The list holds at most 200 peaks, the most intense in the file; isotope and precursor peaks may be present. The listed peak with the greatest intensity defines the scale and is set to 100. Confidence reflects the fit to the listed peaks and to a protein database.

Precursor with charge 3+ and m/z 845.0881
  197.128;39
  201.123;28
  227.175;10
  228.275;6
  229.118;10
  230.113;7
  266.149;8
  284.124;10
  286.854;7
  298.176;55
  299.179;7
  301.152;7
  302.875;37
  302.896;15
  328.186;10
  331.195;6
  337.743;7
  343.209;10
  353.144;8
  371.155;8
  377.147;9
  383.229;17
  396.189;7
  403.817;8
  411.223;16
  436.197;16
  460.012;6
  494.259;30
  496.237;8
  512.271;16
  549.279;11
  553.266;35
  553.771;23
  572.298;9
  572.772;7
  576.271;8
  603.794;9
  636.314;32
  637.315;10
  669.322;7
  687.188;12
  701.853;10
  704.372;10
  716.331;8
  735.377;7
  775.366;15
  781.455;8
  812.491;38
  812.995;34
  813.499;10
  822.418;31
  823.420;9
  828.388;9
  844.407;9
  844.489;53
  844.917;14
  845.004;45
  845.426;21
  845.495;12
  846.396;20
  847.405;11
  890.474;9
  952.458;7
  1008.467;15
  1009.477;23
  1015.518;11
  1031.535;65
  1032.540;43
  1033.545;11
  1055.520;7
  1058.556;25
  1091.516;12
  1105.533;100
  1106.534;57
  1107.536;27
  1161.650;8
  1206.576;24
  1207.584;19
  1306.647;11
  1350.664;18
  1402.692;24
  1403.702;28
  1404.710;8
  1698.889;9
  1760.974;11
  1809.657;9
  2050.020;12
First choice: DIVMTQTAPSALVTPGESVSISC[Carbamidomethyl]R[Methyl]
Probability correct: 40%
Other possibilities: none of these, probability 60%
Observed mass: 2532.242 Da
Assignments: y3 436.197; y4 549.279; y5 636.314; y6 735.377; y7 822.418; y9 1008.467; y10 1105.533; y10++ 553.266; y11 1206.576; y11++ 603.794; b2 229.118; b3 328.186; y9-NH3++ 496.237; a2 201.123; int PGE 284.124; int VTP 298.176; int QTA 301.152; int PGES 371.155; int VTP 13C 299.179; y10++ 13C 553.771; y5 13C 637.315; y7 13C 823.420; y10 13C 1106.534; y10 13C2 1107.536; y11 13C 1207.584

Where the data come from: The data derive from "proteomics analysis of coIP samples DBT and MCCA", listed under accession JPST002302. Sample organism: Mus musculus. Sample conditions: treatment: IgG control pull-down. Protease used: trypsin. For these measurements the instrument was Q Exactive and fragmentation was done by HCD.